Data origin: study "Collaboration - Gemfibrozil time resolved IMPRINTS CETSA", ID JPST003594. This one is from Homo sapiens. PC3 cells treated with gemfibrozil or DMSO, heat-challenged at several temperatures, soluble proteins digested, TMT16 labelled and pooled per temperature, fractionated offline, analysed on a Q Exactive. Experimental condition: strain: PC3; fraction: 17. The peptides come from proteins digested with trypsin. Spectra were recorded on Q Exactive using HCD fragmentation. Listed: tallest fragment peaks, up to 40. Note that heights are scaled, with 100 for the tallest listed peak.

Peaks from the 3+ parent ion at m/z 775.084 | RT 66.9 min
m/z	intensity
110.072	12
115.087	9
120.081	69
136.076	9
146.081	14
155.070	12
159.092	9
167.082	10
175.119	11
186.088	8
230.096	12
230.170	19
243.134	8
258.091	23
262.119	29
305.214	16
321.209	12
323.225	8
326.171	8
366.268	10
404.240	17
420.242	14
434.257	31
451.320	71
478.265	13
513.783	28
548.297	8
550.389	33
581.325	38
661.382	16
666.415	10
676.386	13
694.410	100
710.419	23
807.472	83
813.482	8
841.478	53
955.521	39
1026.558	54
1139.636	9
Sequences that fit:
* [TMTpro]-EFLFNAIETM[Oxidation]PC[Carbamidomethyl]VK[TMTpro] (0.99)
Monoisotopic mass: 2322.2249 Da
Share of listed intensity explained: 76%
Source protein: Ribonucleoside-diphosphate reductase subunit M2 (RRM2, P31350)
Location: 191-204
Protein's organism: Homo sapiens
Order not fixed by the main ion series: E8-M10
Matched peaks: 451.320 [y1], 550.389 [y2], 710.419 [y3], 807.472 [y4], 404.240 [y4^2], 434.257 [b1], 581.325 [b2], 694.410 [b3], 841.478 [b4], 955.521 [b5], 1026.558 [b6], 1139.636 [b7], 666.415 [a3], 813.482 [a4], 186.088 [int(NA)], 230.096 [int(PC[Carbamidomethyl]-28)], 243.134 [int(IE)], 258.091 [int(PC[Carbamidomethyl])], 262.119 [int(FN)], 120.081 [immonium F], 305.214 [intact tag]